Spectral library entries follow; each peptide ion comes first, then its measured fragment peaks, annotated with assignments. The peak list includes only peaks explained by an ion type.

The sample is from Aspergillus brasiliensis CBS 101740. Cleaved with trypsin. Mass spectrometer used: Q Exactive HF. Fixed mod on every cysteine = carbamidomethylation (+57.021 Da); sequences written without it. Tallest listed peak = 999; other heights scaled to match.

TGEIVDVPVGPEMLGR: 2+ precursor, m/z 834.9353
159.076 78 b(2)
175.119 26 y(1)
187.072 31 internal-GE
243.133 30 internal-EI
288.119 311 b(3)
300.155 42 internal-GEI
342.205 22 internal-EIV
373.208 55 a(4)
401.204 97 b(4)
476.266 39 y(4)
482.260 22 b(5)-H2O
500.273 35 b(5)
597.280 37 b(6)-H2O
615.300 107 b(6)
696.362 29 b(7)-H2O
702.363 22 y(6)
759.380 95 y(7)
858.445 31 y(8)
938.486 27 y(9)-NH3
955.502 999 y(9)
1054.571 160 y(10)
1169.596 258 y(11)
1268.668 165 y(12)
Certainty: firm

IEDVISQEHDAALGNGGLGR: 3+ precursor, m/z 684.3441
175.118 265 y(1)
215.139 999 a(2)
216.099 248 internal-SQ
243.134 578 b(2)
358.159 610 b(3)
569.290 188 y(12)^2
569.790 195 y(12)^2 iso1
630.331 764 y(7)
741.351 531 y(15)^2
743.410 353 y(8)
789.395 192 y(16)-NH3^2
797.897 533 y(16)^2
814.456 354 y(9)
847.429 288 y(17)^2
885.477 309 y(10)
904.948 570 y(18)^2
969.460 273 y(19)^2
1000.513 445 y(11)
1266.613 273 y(13)
Certainty: firm